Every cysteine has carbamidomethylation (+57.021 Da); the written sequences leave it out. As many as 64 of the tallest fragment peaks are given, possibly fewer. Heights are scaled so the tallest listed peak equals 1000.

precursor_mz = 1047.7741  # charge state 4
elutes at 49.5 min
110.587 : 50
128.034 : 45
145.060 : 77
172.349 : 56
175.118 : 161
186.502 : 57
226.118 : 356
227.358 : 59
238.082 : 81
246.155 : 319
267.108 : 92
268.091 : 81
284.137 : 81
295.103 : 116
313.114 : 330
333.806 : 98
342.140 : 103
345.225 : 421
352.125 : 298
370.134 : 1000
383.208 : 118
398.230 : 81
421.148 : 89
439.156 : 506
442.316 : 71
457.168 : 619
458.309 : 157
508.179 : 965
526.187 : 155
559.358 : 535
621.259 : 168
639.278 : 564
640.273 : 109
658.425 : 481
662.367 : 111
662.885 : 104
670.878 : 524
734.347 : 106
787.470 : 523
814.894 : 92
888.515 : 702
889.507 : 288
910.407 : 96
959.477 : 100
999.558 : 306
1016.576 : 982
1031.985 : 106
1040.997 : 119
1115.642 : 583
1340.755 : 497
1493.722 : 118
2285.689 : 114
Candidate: (pyro)-QGSGGSSILGEPWVLQGHATKEDSTVENPQVQTEVTLVAR
ID confidence: 90%
Not ruled out: -
Modifications: cyclisation to pyroglutamate on the N-terminus | Calculated mass: 4187.0771 Da | Error: -2.3 ppm | Share of listed intensity explained: 77% | Backbone bonds with an ion: 14 of 39 | Source protein: RUN and FYVE domain-containing protein 4 (RUFY4, Q6ZNE9) | Measured neutral mass: 4187.067 Da
What each peak is: 145.060 (internal GS), 175.118 (y1+), 226.118 (internal PQ), 238.082 (b3-H2O+), 246.155 (y2+), 284.137 (internal PW), 295.103 (b4-H2O+), 313.114 (b4+), 342.140 (a5+), 345.225 (y3+), 352.125 (b5-H2O+), 370.134 (b5+), 383.208 (internal PWV), 439.156 (b6-H2O+), 457.168 (b6+), 458.309 (y4+), 526.187 (b7-H2O+), 559.358 (y5+), 639.278 (b8-H2O+), 658.425 (y6+), 662.367 (y12-NH3++), 670.878 (y12++), 787.470 (y7+), 888.515 (y8+), 999.558 (y9-NH3+), 1016.576 (y9+), 1115.642 (y10+), 1340.755 (y12+)

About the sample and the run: Sample organism: Homo sapiens. Cleaved with trypsin. The technique used to fragment the peptides was HCD.